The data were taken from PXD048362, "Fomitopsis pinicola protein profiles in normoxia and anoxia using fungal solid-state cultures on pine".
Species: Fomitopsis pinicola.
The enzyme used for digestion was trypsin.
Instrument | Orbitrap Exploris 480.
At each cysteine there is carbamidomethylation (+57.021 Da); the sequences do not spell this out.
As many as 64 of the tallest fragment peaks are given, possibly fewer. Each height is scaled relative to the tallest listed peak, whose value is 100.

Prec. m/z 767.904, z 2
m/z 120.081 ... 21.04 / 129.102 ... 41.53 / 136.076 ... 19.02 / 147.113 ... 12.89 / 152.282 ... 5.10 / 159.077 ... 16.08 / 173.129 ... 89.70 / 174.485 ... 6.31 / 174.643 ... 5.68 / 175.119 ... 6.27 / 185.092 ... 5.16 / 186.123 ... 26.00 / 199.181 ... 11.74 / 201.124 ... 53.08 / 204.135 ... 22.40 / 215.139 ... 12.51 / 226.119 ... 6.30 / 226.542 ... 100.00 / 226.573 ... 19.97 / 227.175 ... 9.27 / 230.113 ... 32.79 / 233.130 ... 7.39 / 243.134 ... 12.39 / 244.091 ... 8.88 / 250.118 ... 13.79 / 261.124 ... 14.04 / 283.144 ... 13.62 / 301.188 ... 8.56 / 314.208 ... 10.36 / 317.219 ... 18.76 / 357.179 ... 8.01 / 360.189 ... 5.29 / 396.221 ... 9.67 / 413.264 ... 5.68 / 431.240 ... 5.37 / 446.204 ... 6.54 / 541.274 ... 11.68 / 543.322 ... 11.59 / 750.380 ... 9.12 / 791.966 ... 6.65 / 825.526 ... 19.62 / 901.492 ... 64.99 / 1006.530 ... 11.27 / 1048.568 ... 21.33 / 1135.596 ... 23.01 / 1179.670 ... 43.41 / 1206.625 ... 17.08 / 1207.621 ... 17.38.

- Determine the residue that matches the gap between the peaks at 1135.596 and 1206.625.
  The two peaks differ by 71.029; this matches alanine (A), residue mass 71.037.

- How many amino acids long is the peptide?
  A total of 15 residues.

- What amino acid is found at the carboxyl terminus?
  It is arginine (R).

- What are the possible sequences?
  TGAVASFPNFPALSR (prob. 99%)

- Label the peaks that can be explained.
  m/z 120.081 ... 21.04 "imm(F)" / 129.102 ... 41.53 "?" / 136.076 ... 19.02 "?" / 147.113 ... 12.89 "?" / 152.282 ... 5.10 "?" / 159.077 ... 16.08 "b2" / 173.129 ... 89.70 "?" / 174.485 ... 6.31 "?" / 174.643 ... 5.68 "?" / 175.119 ... 6.27 "y1" / 185.092 ... 5.16 "?" / 186.123 ... 26.00 "?" / 199.181 ... 11.74 "?" / 201.124 ... 53.08 "?" / 204.135 ... 22.40 "?" / 215.139 ... 12.51 "?" / 226.119 ... 6.30 "?" / 226.542 ... 100.00 "?" / 226.573 ... 19.97 "?" / 227.175 ... 9.27 "?" / 230.113 ... 32.79 "b3" / 233.130 ... 7.39 "?" / 243.134 ... 12.39 "?" / 244.091 ... 8.88 "?" / 250.118 ... 13.79 "?" / 261.124 ... 14.04 "?" / 283.144 ... 13.62 "?" / 301.188 ... 8.56 "?" / 314.208 ... 10.36 "?" / 317.219 ... 18.76 "?" / 357.179 ... 8.01 "?" / 360.189 ... 5.29 "?" / 396.221 ... 9.67 "?" / 413.264 ... 5.68 "?" / 431.240 ... 5.37 "?" / 446.204 ... 6.54 "int(SFPN)" / 541.274 ... 11.68 "?" / 543.322 ... 11.59 "y5" / 750.380 ... 9.12 "?" / 791.966 ... 6.65 "?" / 825.526 ... 19.62 "?" / 901.492 ... 64.99 "y8" / 1006.530 ... 11.27 "?" / 1048.568 ... 21.33 "y9" / 1135.596 ... 23.01 "y10" / 1179.670 ... 43.41 "?" / 1206.625 ... 17.08 "y11" / 1207.621 ... 17.38 "y11 13C".

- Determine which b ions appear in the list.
  b2 and b3.

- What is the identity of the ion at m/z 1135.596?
  The m/z 1135.596 peak is y10, meaning the last 10 residues (SFPNFPALSR), charge 1+.